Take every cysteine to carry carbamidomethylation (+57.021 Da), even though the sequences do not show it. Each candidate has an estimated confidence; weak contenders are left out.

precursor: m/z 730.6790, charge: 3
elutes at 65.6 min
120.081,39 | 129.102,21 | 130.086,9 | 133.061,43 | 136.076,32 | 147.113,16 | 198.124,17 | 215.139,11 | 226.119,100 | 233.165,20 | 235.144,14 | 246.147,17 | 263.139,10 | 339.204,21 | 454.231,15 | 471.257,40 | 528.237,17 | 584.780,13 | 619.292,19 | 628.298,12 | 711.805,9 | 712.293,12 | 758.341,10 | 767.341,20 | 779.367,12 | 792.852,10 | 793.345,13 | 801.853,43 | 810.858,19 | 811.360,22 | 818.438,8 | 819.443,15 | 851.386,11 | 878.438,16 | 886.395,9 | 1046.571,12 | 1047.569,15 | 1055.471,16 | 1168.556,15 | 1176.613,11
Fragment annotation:
ion	m/z
y1+	133.06
y2+	246.15
y4+	471.26
b9+	1055.47
b9++	528.24
b10+	1168.56
b10++	584.78
b11++	628.30
b13++	767.34
b14++	810.86
y4-NH3+	454.23
b11-H2O++	619.29
b13-H2O++	758.34
b14-H2O++	801.85
b15-H2O++	851.39
internal-PQ-CO	198.12
internal-PQ	226.12
internal-PQI	339.20
immonium F	120.08
immonium Y	136.08
b14++ iso1	811.36
Putative peptide: EYHQGHFGVISYDSVPQIN (90%)
Modifications: none; Theoretical neutral mass: 2189.0178 Da; Source protein: Alpha-2-macroglobulin (LOC127362165, A0A8P4G730); Taxon: Dicentrarchus labrax; Observed mass: 2189.015 Da

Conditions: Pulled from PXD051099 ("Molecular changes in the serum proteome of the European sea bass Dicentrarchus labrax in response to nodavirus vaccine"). The sample is from Dicentrarchus labrax. Recorded for this sample: material: blood serum. Digestion of the proteins employed trypsin. Measurements were performed with Orbitrap Exploris 480 as the instrument.